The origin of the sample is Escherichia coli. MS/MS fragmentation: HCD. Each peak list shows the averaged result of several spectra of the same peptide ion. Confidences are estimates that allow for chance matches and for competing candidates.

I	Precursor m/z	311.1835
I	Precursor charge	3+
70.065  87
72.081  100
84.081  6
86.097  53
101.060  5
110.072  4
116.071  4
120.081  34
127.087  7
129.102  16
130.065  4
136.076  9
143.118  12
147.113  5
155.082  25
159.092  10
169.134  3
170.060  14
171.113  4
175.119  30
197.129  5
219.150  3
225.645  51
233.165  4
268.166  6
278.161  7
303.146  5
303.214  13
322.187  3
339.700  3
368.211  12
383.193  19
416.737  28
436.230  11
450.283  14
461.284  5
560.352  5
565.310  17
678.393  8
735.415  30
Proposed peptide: VPGLDFKR (confidence 99%)
Modified residues: none | Elemental formula: C43H70N12O11 | Calculated monoisotopic mass: 930.5287 Da | Explained intensity: 84% | Protein's organism: Escherichia coli
Peak labels: 72.081: immonium V; 70.065: immonium P; 86.097: immonium L/I; 225.645: y3++; 120.081: immonium F; 175.119: y1+; 735.415: y6+; 416.737: y7++; 155.082: internal-PG; 383.193: internal-PGLD; 565.310: y4+; 450.283: y3+; 303.214: y2+; 368.211: y6++; 143.118: internal-GL-CO; 678.393: y5+; 278.161: y7+++; 127.087: internal-PG-CO; 268.166: internal-PGL; 84.081: immonium K-NH3; 197.129: b2+; 171.113: internal-GL; 169.134: a2+; 339.700: y5++